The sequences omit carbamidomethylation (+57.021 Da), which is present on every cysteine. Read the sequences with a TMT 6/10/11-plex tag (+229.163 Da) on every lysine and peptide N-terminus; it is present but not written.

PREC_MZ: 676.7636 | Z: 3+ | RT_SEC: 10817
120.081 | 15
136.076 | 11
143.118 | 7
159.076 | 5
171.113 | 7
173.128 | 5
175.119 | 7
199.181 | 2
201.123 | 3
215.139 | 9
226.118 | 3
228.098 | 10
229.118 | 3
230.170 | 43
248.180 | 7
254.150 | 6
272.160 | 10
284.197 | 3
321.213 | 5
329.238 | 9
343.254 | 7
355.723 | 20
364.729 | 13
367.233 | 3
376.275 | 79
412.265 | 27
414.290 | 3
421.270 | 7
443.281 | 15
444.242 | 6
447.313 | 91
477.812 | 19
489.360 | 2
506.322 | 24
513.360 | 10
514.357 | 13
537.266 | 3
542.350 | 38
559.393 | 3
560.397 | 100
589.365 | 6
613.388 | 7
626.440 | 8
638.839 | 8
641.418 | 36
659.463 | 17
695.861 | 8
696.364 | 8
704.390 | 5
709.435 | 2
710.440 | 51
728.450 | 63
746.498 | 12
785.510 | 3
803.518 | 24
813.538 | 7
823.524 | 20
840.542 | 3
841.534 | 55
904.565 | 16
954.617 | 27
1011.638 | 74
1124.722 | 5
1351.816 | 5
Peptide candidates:
* VNVVSILGITGSVLAK (prob. 99%)
Error: -3.5 ppm
Matched intensity: 76%
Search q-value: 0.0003
Source protein: HEAT repeat-containing protein 3 (HEATR3, Q7Z4Q2)
Protein's organism: Homo sapiens
Measured neutral mass: 2027.269 Da
Fragment annotation:
376.275	y1
447.313	y2
560.397	y3
659.463	y4
746.498	y5
803.518	y6
904.565	y7
329.238	b1
443.281	b2
542.350	b3
641.418	b4
728.450	b5
841.534	b6
954.617	b7
1011.638	b8
1124.722	b9
785.510	y6-H2O
710.440	b5-H2O
823.524	b6-H2O
1351.816	b12-H2O
514.357	a3
813.538	a6
143.118	internal LG-CO
159.076	internal TG
171.113	internal LG
173.128	internal SI-CO
201.123	internal SI
215.139	internal IT
254.150	internal GIT-H2O
272.160	internal GIT
284.197	internal ILG
230.170	tag ion

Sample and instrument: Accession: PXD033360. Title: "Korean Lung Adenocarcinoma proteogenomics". organism=Homo sapiens. Experimental condition: material: lung tissue; clinical group: never-smoker lung adenocarcinoma without EGFR or ALK alteration; extract: tryptic peptides, high-pH reversed-phase fraction, global proteome; fraction: 14. The enzyme used for digestion was trypsin. MS instrument: Q Exactive | fragmentation: HCD.